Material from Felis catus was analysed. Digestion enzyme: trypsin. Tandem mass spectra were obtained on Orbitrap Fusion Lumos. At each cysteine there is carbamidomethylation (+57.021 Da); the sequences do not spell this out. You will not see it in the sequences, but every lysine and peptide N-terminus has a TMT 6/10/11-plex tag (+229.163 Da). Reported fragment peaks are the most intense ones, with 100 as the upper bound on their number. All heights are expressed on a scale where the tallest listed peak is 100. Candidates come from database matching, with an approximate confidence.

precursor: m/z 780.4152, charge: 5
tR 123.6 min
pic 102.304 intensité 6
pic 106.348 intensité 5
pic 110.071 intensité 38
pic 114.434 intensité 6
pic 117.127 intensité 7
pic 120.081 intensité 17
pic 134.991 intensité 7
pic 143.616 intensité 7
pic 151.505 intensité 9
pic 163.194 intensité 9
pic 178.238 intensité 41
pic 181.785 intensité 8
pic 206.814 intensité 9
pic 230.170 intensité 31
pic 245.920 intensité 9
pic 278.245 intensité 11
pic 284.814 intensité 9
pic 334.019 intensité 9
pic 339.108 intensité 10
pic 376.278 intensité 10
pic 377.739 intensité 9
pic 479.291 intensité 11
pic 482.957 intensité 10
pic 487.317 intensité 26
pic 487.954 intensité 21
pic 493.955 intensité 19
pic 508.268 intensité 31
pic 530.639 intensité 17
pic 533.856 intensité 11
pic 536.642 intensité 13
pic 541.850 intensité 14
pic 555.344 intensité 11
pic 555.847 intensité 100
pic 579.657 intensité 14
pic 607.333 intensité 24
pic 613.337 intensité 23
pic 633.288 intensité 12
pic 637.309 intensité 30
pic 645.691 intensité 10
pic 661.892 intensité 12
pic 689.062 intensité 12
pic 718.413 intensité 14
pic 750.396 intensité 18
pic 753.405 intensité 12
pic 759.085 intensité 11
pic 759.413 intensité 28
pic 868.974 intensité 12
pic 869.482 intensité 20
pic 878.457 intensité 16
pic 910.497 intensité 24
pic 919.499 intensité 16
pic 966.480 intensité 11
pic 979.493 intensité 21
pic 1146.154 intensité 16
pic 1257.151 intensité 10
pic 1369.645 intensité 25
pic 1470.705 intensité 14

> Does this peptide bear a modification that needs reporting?
The answer is no.

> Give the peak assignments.
508.268 = y3+, 637.309 = y4+, 750.396 = y5+, 878.457 = y6+, 979.493 = y7+, 1369.645 = y10+, 1470.705 = y11+, 487.317 = b4++, 555.847 = b5++, 493.955 = b9+++, 536.642 = b10+++, 868.974 = b11++, 579.657 = b11+++, 919.499 = b12++, 613.337 = b12+++, 1146.154 = b16++, 910.497 = b12-H2O++, 110.071 = imm(H), 120.081 = imm(F), 230.170 = tag ion, 869.482 = b11++ 13C

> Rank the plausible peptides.
CIIKHPNGTQETILLNHTFNETQIEWFR
Confidence in the match: 99%
Other possibilities: none close

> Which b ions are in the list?
b4, b5, b9, b10, b11, b12 and b16.

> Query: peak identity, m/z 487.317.
The identity of the m/z 487.317 peak is b4++: the first 4 residues (CIIK), charge 2+.